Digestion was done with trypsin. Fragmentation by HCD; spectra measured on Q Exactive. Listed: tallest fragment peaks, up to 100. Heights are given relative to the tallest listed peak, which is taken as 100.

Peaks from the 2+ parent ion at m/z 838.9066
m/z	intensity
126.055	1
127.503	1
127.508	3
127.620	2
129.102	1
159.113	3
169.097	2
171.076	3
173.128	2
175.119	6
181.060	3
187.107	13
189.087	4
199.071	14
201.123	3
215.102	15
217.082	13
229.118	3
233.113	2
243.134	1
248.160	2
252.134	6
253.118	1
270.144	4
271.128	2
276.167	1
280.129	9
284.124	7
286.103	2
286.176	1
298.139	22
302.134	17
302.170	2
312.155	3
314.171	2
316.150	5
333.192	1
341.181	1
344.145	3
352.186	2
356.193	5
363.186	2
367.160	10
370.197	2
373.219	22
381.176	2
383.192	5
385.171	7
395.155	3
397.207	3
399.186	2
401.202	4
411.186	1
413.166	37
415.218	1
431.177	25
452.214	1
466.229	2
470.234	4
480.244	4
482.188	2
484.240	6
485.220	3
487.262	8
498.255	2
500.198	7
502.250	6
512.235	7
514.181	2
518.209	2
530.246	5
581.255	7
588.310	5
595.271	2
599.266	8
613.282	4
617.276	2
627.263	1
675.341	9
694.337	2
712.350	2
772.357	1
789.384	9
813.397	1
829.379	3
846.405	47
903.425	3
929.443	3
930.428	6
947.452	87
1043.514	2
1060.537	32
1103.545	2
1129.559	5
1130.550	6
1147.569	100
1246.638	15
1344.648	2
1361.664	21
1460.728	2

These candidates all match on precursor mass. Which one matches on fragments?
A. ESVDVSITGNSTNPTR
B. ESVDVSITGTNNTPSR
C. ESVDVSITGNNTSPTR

Choice A, ESVDVSITGNSTNPTR.

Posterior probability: 0.99
Labelled peaks: int. SV-CO 159.113, int. SV-H2O 169.097, int. SI-CO 173.128, y1 175.119, int. SV 187.107, a2 189.087, b2-H2O 199.071, int. SI 201.123, int. VD 215.102, b2 217.082, y2 276.167, int. SVD-H2O 284.124, b3-H2O 298.139, int. SVD 302.134, int. SIT 302.170, int. VDV 314.171, b3 316.150, y3-NH3 356.193, y3 373.219, int. SVDV 401.202, b4-H2O 413.166, int. DVSI 415.218, b4 431.177, y4-NH3 470.234, y4 487.262, a5 502.250, b5-H2O 512.235, b5 530.246, y5 588.310, b6-H2O 599.266, b6 617.276, y6 675.341, b7-H2O 712.350, y7-NH3 772.357, y7 789.384, b8-H2O 813.397, y8-NH3 829.379, y8 846.405, y9-H2O 929.443, y9-NH3 930.428, y9 947.452, y10-NH3 1043.514, y10 1060.537, y11-H2O 1129.559, y11-NH3 1130.550, y11 1147.569, y12 1246.638, y13-NH3 1344.648, y13 1361.664, y14 1460.728